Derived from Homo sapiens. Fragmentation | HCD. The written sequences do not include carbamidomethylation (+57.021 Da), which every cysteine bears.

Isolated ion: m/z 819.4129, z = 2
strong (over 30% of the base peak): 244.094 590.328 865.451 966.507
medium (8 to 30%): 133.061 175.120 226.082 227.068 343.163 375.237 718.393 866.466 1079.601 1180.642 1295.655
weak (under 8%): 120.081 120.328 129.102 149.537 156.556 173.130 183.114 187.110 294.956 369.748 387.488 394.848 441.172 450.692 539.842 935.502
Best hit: DQVDTLTFQSQSLR 99%
Molecular formula: C69H112N20O26 | Precursor error: +3.4 ppm | Matched intensity: 78% | Taxon: Homo sapiens | Precursor neutral mass: 1636.811 Da
Peak labels: [(120.081, "Imm-F"), (175.120, "y1+"), (226.082, "b2-H2O+"), (227.068, "b2-NH3+"), (244.094, "b2+"), (343.163, "b3+"), (375.237, "y3+"), (441.172, "b4-NH3+"), (590.328, "y5+"), (718.393, "y6+"), (865.451, "y7+"), (966.507, "y8+"), (1079.601, "y9+"), (1180.642, "y10+"), (1295.655, "y11+")]